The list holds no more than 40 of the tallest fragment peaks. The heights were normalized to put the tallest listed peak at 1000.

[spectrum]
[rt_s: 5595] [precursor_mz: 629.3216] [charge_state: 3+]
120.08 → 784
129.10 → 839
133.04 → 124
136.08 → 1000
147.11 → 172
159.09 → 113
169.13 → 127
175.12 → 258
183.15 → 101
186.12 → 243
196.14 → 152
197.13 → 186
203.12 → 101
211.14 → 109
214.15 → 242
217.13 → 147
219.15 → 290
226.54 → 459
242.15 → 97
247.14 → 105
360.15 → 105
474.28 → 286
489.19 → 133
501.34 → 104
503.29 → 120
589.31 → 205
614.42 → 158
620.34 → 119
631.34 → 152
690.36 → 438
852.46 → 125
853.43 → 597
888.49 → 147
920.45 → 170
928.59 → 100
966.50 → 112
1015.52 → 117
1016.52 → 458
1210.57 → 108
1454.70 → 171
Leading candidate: VFGKPFDELYTDWIR
P(correct): 99%
Alternative assignments: none
Monoisotopic mass: 1884.9410 Da
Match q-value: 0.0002
Observed mass: 1884.943 Da
Peak identities: 136.08: imm. Y, 120.08: imm. F, 853.43: y6, 1016.52: b9-NH3, 690.36: y5, 219.15: a2, 474.28: y3, 175.12: y1, 186.12: internal GK, 589.31: y4, 1454.70: y11, 920.45: b8, 489.19: internal PFDE, 1015.52: b9-H2O, 159.09: imm. W, 966.50: y7, 1210.57: y9, 247.14: b2, 360.15: internal PFD

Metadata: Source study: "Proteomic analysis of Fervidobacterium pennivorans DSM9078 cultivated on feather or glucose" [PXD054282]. Organism of origin: Fervidobacterium pennivorans DSM 9078. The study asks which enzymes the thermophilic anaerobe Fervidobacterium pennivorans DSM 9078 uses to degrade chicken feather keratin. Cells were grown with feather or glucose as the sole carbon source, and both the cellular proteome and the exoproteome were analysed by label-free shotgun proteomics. Conditions of this sample: strain: DSM 9078; genome: CP003260. Digestion of the proteins employed trypsin. Spectra were acquired on Orbitrap Exploris 480.